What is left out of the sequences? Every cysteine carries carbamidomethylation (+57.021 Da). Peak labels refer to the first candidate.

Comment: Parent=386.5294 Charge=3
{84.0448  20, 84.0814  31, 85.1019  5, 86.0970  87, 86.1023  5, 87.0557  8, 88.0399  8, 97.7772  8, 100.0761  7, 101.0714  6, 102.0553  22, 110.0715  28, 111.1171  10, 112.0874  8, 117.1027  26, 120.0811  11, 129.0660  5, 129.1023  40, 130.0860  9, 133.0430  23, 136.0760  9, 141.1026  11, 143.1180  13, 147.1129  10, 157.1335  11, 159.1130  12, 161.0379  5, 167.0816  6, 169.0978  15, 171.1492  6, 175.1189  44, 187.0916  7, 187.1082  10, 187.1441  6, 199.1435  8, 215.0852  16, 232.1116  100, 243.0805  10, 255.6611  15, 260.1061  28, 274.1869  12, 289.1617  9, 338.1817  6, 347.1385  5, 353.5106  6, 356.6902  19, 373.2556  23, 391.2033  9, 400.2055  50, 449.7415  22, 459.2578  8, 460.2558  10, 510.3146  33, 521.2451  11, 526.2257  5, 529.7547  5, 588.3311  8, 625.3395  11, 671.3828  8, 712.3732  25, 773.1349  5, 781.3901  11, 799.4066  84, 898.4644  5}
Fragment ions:
- imm(D), 88.0399
- imm(H), 110.0715
- imm(R-NH3), 112.0874
- imm(C(cam)), 133.0430
- int VS-CO, 159.1130
- int VS-H2O, 169.0978
- int VV-CO, 171.1492
- y1, 175.1189
- int VS, 187.1082
- int VV, 199.1435
- a2, 232.1116
- y4^2, 255.6611
- b2, 260.1061
- y2, 274.1869
- int CVS, 347.1385
- y6^2, 356.6902
- y3, 373.2556
- y7-H2O^2, 391.2033
- y7^2, 400.2055
- y8^2, 449.7415
- y4, 510.3146
- y9-NH3^2, 521.2451
- y9^2, 529.7547
- y5, 625.3395
- y6, 712.3732
- y7-H2O, 781.3901
- y7, 799.4066
Suggested sequence: VCVSSDHVVR
Conf.: confident
PTMs: only the fixed ones; Elemental formula: C47H80N16O16S; Theoretical neutral mass: 1156.5659 Da; Mass error: +0.4 ppm; Share of listed intensity explained: 57%; Backbone bonds with an ion: 9 of 9; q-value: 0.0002; Precursor neutral mass: 1156.566 Da; Order not shown by the fragments: none

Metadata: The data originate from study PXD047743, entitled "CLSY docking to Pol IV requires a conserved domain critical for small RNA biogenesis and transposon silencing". Derived from Arabidopsis thaliana. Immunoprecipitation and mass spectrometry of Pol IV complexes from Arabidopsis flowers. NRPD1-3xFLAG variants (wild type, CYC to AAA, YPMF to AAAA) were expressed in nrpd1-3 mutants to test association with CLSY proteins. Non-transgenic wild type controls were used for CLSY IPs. Sample details: material: flowers, immunoprecipitated. Digestion of the proteins employed trypsin. What were the spectra measured on? Q Exactive.